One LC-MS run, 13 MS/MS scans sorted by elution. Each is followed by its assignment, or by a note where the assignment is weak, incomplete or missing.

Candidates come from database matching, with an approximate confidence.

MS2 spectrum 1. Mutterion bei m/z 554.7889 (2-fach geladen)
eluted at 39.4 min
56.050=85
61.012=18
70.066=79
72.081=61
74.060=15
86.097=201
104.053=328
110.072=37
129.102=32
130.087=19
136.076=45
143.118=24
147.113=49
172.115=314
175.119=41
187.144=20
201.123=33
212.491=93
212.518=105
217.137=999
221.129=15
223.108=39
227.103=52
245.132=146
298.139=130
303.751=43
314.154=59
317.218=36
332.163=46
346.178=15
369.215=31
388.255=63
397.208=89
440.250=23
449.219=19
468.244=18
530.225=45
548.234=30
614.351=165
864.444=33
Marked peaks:
* 147.113 = y1
* 317.218 = y3
* 388.255 = y4
* 614.351 = y6
* 864.444 = y8
* 245.132 = b2
* 332.163 = b3
* 129.102 = y1-H2O
* 130.087 = y1-NH3
* 201.123 = y2-NH3
* 314.154 = b3-H2O
* 217.137 = a2
* 227.103 = int(PE)
* 298.139 = int(PEA)
* 397.208 = int(PEAV)
* 468.244 = int(PEAVA)
* 70.066 = P immonium
* 72.081 = V immonium
* 86.097 = L/I immonium
* 104.053 = M immonium
* 136.076 = Y immonium
ID: MISYPEAVAK, probability 0.99
Elemental formula: C50H81N11O15S; Calculated mass: 1107.5634 Da; Bond coverage: 6 of 9; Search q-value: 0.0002; Measured neutral mass: 1107.563 Da

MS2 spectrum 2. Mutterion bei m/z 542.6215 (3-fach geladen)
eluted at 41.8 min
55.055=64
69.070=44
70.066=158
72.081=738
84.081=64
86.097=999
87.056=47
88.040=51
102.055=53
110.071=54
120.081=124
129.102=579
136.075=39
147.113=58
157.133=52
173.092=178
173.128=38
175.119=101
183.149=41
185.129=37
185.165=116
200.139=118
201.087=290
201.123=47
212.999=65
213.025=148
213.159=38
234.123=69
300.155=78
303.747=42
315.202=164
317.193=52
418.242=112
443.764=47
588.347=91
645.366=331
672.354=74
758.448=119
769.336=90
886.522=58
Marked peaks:
* 175.119 = y1
* 317.193 = y3
* 418.242 = y4
* 588.347 = y6
* 645.366 = y7
* 758.448 = y8
* 769.336 = b7
* 87.056 = a1
* 234.123 = a2
* 173.092 = int(TA)
* 185.165 = int(VI-CO)
* 213.159 = int(VI)
* 72.081 = V immonium
* 86.097 = L/I immonium
* 110.071 = H immonium
* 120.081 = F immonium
ID: NFGHQNAVIGGLTAAR, probability 0.90
Elemental formula: C70H112N24O21; Calculated mass: 1624.8434 Da; Bond coverage: 7 of 15; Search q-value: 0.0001; Measured neutral mass: 1624.843 Da

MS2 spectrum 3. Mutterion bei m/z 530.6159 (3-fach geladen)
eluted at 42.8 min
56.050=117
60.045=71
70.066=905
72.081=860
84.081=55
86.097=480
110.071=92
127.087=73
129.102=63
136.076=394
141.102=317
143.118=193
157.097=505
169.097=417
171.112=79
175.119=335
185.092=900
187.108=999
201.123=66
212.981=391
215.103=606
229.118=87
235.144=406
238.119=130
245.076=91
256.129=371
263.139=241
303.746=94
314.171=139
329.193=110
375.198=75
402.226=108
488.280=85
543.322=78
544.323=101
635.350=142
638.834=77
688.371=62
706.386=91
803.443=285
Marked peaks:
* 175.119 = y1
* 638.834 = y11++
* 688.371 = y12++
* 215.103 = b2
* 314.171 = b3
* 187.108 = a2
* 141.102 = int(AP-CO)
* 169.097 = int(AP)
* 201.123 = int(VE-CO)
* 229.118 = int(VE)
* 235.144 = int(VY-CO)
* 263.139 = int(VY)
* 60.045 = S immonium
* 70.066 = P immonium
* 72.081 = V immonium
* 86.097 = L/I immonium
* 136.076 = Y immonium
ID: DVVYVEAPDSALRR, probability 0.60; anything else, probability 0.40
Measured neutral mass: 1588.826 Da

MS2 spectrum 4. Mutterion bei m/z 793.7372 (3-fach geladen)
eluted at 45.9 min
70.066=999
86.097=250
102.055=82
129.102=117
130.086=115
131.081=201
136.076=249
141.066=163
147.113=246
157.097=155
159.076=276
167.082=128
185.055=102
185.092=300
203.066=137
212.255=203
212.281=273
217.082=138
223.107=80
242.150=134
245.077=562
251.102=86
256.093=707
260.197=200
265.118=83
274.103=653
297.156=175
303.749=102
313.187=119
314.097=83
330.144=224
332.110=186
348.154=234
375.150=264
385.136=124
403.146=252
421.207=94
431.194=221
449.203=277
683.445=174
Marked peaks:
* 147.113 = y1
* 260.197 = y2
* 683.445 = y6
* 159.076 = b2
* 274.103 = b3
* 403.146 = b4
* 129.102 = y1-H2O
* 130.086 = y1-NH3
* 141.066 = b2-H2O
* 256.093 = b3-H2O
* 385.136 = b4-H2O
* 131.081 = a2
* 375.150 = a4
* 157.097 = int(PS-CO)
* 167.082 = int(PS-H2O)
* 185.055 = int(SD-H2O)
* 185.092 = int(PS)
* 203.066 = int(SD)
* 217.082 = int(DE-CO)
* 223.107 = int(SY-CO)
* 245.077 = int(DE)
* 251.102 = int(SY)
* 265.118 = int(YT)
* 297.156 = int(PAQ)
* 314.097 = int(SDE-H2O)
* 330.144 = int(PSY-H2O)
* 332.110 = int(SDE)
* 348.154 = int(PSY)
* 449.203 = int(PSYT)
* 70.066 = P immonium
* 86.097 = L/I immonium
* 102.055 = E immonium
* 136.076 = Y immonium
ID: ASDEPSYTPAQANLNHPLNVIK, probability 0.90
Elemental formula: C104H163N29O35; Calculated mass: 2378.1866 Da; Bond coverage: 6 of 21; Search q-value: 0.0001; Measured neutral mass: 2378.190 Da

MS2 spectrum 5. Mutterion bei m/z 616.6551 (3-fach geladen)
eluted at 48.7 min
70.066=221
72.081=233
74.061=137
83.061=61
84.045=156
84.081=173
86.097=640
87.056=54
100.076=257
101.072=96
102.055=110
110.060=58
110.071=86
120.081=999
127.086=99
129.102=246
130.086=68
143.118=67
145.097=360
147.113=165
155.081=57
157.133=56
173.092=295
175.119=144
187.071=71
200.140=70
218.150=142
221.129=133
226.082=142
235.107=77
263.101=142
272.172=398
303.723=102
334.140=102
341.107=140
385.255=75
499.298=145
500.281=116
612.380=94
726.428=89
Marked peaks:
* 147.113 = y1
* 74.061 = y1++
* 218.150 = y2
* 173.092 = b2
* 129.102 = y1-H2O
* 130.086 = y1-NH3
* 200.140 = y2-H2O
* 155.081 = b2-H2O
* 145.097 = a2
* 187.071 = int(DA)
* 235.107 = int(FD-CO)
* 263.101 = int(FD)
* 334.140 = int(FDA)
* 72.081 = V immonium
* 84.045 = E-H2O immonium
* 84.081 = K-NH3 immonium
* 86.097 = L/I immonium
* 87.056 = N immonium
* 101.072 = Q immonium
* 102.055 = E immonium
* 120.081 = F immonium
ID: ATFDALNNLKDAEQVAK, probability 0.60; anything else, probability 0.40
Measured neutral mass: 1846.943 Da

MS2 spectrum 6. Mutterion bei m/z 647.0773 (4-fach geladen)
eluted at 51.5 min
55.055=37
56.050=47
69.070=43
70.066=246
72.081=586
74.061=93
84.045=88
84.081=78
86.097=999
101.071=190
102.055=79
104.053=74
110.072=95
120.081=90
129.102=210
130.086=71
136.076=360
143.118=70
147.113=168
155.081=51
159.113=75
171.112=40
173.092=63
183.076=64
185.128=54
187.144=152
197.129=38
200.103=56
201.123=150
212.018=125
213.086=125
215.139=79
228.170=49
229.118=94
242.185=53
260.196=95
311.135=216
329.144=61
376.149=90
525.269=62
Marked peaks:
* 147.113 = y1
* 74.061 = y1++
* 260.196 = y2
* 329.144 = b3
* 129.102 = y1-H2O
* 130.086 = y1-NH3
* 242.185 = y2-H2O
* 183.076 = b2-H2O
* 311.135 = b3-H2O
* 525.269 = b5-H2O
* 102.055 = a1
* 173.092 = a2
* 143.118 = int(VA-CO)
* 171.112 = int(VA)
* 187.144 = int(IT-CO)
* 197.129 = int(IT-H2O)
* 200.103 = int(AQ)
* 201.123 = int(ID-CO)
* 213.086 = int(PD)
* 215.139 = int(IT)
* 229.118 = int(ID)
* 376.149 = int(PDY)
* 70.066 = P immonium
* 72.081 = V immonium
* 84.045 = E-H2O immonium
* 84.081 = K-NH3 immonium
* 86.097 = L/I immonium
* 101.071 = Q immonium
* 110.072 = H immonium
* 136.076 = Y immonium
ID: EAQITPDYITIDVAHGHSDYVIK, probability 0.60; anything else, probability 0.40
Measured neutral mass: 2584.280 Da

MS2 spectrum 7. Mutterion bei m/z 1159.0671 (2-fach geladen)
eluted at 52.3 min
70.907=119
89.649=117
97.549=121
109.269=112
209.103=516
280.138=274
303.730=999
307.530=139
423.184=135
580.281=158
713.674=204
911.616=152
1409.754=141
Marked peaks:
* 423.184 = y3
* 209.103 = b2
* 280.138 = b3
* 580.281 = b6
ID: AHASNVGIASNVDQAAAGFLM(ox)EK, probability 0.60; anything else, probability 0.40
Measured neutral mass: 2316.120 Da

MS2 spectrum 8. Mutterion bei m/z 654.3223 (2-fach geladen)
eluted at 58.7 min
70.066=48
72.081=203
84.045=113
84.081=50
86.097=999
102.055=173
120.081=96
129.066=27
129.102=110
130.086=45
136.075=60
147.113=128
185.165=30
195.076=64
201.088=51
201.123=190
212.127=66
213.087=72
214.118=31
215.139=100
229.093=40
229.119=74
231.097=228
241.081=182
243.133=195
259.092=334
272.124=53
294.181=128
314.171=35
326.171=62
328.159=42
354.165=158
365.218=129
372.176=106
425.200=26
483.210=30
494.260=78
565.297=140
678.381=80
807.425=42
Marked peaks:
* 147.113 = y1
* 294.181 = y2
* 365.218 = y3
* 494.260 = y4
* 565.297 = y5
* 678.381 = y6
* 807.425 = y7
* 259.092 = b2
* 372.176 = b3
* 129.102 = y1-H2O
* 130.086 = y1-NH3
* 241.081 = b2-H2O
* 354.165 = b3-H2O
* 483.210 = b4-H2O
* 102.055 = a1
* 231.097 = a2
* 201.088 = int(AE)
* 215.139 = int(EL-CO)
* 243.133 = int(EL)
* 272.124 = int(AEA)
* 314.171 = int(ELA)
* 84.045 = E-H2O immonium
* 84.081 = K-NH3 immonium
* 86.097 = L/I immonium
* 120.081 = F immonium
ID: EELEELAEAFK, probability 0.99
Elemental formula: C58H90N12O22; Calculated mass: 1306.6293 Da; Bond coverage: 9 of 10; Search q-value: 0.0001; Measured neutral mass: 1306.630 Da

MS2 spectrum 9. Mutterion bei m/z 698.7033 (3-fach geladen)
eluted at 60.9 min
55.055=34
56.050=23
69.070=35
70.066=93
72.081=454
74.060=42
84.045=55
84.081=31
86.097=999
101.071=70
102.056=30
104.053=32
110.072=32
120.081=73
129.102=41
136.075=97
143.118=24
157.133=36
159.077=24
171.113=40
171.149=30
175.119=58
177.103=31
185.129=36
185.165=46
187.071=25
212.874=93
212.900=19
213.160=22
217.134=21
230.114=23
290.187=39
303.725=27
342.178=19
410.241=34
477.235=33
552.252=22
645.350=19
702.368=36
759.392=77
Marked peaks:
* 175.119 = y1
* 645.350 = y5
* 702.368 = y6
* 759.392 = y7
* 171.113 = b2
* 477.235 = b9++
* 143.118 = a2
* 157.133 = int(IA-CO)
* 159.077 = int(GT)
* 185.129 = int(IA)
* 185.165 = int(IV-CO)
* 213.160 = int(IV)
* 230.114 = int(TQ)
* 342.178 = int(GGNL)
* 72.081 = V immonium
* 74.060 = T immonium
* 84.045 = Q-NH3 immonium
* 86.097 = L/I immonium
* 101.071 = Q immonium
* 104.053 = M immonium
* 110.072 = H immonium
ID: AVHDMGTQIAIVVGGGNLWR, probability 0.90
Elemental formula: C92H148N28O26S; Calculated mass: 2093.0840 Da; Bond coverage: 6 of 19; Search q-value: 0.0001; Measured neutral mass: 2093.088 Da

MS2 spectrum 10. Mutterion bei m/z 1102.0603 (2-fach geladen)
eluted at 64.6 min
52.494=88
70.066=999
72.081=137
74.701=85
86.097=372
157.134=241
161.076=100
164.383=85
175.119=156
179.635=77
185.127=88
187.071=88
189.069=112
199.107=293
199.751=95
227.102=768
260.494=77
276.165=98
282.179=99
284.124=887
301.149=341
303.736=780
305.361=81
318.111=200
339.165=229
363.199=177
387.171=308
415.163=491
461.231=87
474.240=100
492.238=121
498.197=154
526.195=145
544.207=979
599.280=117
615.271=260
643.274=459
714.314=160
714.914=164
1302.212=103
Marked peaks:
* 175.119 = y1
* 276.165 = y2
* 363.199 = y3
* 492.238 = y4
* 185.127 = b2
* 282.179 = b3
* 599.280 = b6
* 157.134 = a2
* 284.124 = int(PEG)
* 318.111 = int(EGM)
* 415.163 = int(PEGM)
* 544.207 = int(PEGME)
* 643.274 = int(PEGMEV)
* 70.066 = P immonium
* 72.081 = V immonium
* 86.097 = L/I immonium
ID: ALPEGMEVPAGNALFTLESTR, probability 0.90
Elemental formula: C96H155N25O32S; Calculated mass: 2202.0991 Da; Bond coverage: 7 of 20; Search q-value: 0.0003; Measured neutral mass: 2202.106 Da

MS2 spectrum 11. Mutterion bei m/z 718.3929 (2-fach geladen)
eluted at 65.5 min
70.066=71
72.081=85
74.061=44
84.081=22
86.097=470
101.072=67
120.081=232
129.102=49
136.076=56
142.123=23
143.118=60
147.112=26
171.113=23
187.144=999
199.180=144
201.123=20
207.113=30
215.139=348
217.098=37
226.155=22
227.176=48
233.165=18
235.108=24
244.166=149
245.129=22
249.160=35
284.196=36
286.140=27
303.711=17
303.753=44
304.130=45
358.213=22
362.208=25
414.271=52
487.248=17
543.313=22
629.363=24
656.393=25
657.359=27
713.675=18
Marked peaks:
* 147.112 = y1
* 244.166 = y2
* 414.271 = y4
* 543.313 = y5
* 656.393 = y6
* 215.139 = b2
* 362.208 = b3
* 129.102 = y1-H2O
* 226.155 = y2-H2O
* 74.061 = a1
* 187.144 = a2
* 143.118 = int(GL-CO)
* 171.113 = int(GL)
* 207.113 = int(FS-CO)
* 217.098 = int(FS-H2O)
* 235.108 = int(FS)
* 245.129 = int(PF)
* 358.213 = int(PFL)
* 657.359 = int(PFLEGL)
* 70.066 = P immonium
* 84.081 = K-NH3 immonium
* 86.097 = L/I immonium
* 120.081 = F immonium
ID: TIFSSPFLEGLPK, probability 0.99
Elemental formula: C69H106N14O19; Calculated mass: 1434.7759 Da; Bond coverage: 7 of 12; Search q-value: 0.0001; Measured neutral mass: 1434.771 Da

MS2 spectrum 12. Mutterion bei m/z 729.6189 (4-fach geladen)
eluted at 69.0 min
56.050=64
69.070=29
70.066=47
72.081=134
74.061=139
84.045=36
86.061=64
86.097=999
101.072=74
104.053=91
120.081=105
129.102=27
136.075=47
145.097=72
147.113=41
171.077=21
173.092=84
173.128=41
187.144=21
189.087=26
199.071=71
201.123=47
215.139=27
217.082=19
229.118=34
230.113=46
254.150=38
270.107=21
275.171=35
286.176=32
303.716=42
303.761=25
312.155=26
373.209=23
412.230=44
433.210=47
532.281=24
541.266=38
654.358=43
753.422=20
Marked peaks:
* 147.113 = y1
* 74.061 = y1++
* 275.171 = y3
* 412.230 = y4
* 541.266 = y5
* 654.358 = y6
* 753.422 = y7
* 173.092 = b2
* 286.176 = b3
* 433.210 = b4
* 532.281 = b5
* 129.102 = y1-H2O
* 201.123 = y2-NH3
* 145.097 = a2
* 187.144 = int(TI-CO)
* 189.087 = int(DT-CO)
* 199.071 = int(DT-H2O)
* 215.139 = int(TI)
* 217.082 = int(DT)
* 229.118 = int(ID)
* 230.113 = int(TQ)
* 373.209 = int(GTIT)
* 72.081 = V immonium
* 84.045 = E-H2O immonium
* 86.097 = L/I immonium
* 101.072 = Q immonium
* 104.053 = M immonium
ID: TAIM(ox)VDDMIDTAGTITQGAQLVLEHGAK, probability 0.90
Elemental formula: C123H207N33O44S2; Calculated mass: 2914.4416 Da; Bond coverage: 10 of 27; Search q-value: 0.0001; Measured neutral mass: 2914.446 Da

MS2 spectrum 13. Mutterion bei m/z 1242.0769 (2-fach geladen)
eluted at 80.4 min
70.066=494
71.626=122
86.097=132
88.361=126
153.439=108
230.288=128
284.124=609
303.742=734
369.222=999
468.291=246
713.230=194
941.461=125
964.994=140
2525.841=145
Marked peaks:
* 369.222 = y3
* 468.291 = y4
* 284.124 = int(DPA)
* 70.066 = P immonium
* 86.097 = L/I immonium
ID: VDPADAEEADAVIDMLMGGDVPPR, probability 0.60; anything else, probability 0.40
Measured neutral mass: 2482.139 Da

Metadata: Species sampled: Fructobacillus tropaeoli. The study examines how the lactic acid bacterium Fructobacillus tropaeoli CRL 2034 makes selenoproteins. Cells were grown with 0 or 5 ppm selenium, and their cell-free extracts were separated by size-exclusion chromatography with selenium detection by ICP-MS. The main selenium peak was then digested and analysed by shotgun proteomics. Sample conditions: strain: CRL 2034; material: cell-free extract; medium: MRSf; time: 24 h growth; extract: size-exclusion chromatography selenium peak fraction, trypsin digest. Protease for the digest: trypsin. Instrument = Q Exactive HF; fragmentation = HCD.